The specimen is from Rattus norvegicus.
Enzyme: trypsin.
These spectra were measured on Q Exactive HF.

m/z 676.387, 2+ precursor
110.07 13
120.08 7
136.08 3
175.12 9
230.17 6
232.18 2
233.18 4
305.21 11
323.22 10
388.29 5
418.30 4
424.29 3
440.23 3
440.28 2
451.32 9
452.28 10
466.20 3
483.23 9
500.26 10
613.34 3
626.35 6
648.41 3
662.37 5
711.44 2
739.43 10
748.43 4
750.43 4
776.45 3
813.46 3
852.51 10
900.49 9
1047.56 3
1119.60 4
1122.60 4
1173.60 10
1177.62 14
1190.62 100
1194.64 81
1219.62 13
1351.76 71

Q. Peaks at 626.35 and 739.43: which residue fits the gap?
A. The distance between the peaks is 113.08, which fits the residue mass of leucine or isoleucine (L/I), 113.08.

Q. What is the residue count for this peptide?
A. Length: 10 residues.

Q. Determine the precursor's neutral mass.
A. Computed: 1350.759 Da. Method: (m/z − 1.00728) × 2.

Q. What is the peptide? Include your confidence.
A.
- [TMTpro]-FSSLLPGGNR (confidence 99%)

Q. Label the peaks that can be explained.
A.
ion	m/z
imm. F	120.08
y1	175.12
cleaved tag	305.21
a1	424.29
b1	452.28
y5-NH3	483.23
y5	500.26
y6	613.34
b3	626.35
a4	711.44
b4	739.43
y8	813.46
b5	852.51
y9	900.49
parent	1351.76

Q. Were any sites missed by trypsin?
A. None.

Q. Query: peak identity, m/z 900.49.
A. Peak m/z 900.49 -> y9: the last 9 residues (SSLLPGGNR), charge 1+.